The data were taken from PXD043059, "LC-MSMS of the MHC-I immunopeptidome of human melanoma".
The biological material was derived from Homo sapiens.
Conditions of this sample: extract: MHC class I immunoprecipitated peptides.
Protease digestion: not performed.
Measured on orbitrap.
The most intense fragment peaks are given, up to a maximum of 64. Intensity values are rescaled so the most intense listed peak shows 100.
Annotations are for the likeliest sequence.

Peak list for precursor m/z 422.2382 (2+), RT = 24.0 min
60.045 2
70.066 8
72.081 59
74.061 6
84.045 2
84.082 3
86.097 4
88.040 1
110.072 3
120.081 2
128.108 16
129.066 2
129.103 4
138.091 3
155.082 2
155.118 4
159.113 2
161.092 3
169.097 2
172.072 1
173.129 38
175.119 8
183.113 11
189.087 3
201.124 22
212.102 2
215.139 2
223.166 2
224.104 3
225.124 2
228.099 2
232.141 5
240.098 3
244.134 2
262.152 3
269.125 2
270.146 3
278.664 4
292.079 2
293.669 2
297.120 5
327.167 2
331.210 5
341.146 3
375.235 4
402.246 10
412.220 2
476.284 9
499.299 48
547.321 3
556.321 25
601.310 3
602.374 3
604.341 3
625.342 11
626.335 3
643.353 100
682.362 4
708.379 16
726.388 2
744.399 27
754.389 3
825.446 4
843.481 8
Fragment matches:
175.119	y1 +R
232.141	y2 +G
331.210	y3 +V
402.246	y4 +A
499.299	y5 +P
556.321	y6 +G
278.664	y6^2+
643.353	y7 +S
744.399	y8 +T
201.124	b2 +VT
625.342	y7-H2O
726.388	y8-H2O
183.113	b2-H2O
270.146	b3-H2O
327.167	b4-H2O
173.129	a2
155.082	int(GP)
161.092	int(TS-CO)
169.097	int(PA)
189.087	int(TS)
60.045	Imm-S
70.066	Imm-P
72.081	Imm-V
74.061	Imm-T
Interpretation: VTSGPAVGR
Conf.: 99%
Mods: none | Theoretical neutral mass: 842.4610 Da | Precursor mass error: +1.0 ppm | Explained intensity: 73% | Bond coverage: 8 of 8 | Protein match: Coiled-coil domain-containing protein 40 (CCDC40, Q4G0X9) | Position in protein: 175-183 | Organism: Homo sapiens | Neutral mass: 842.462 Da | Residues whose order the peaks leave open: none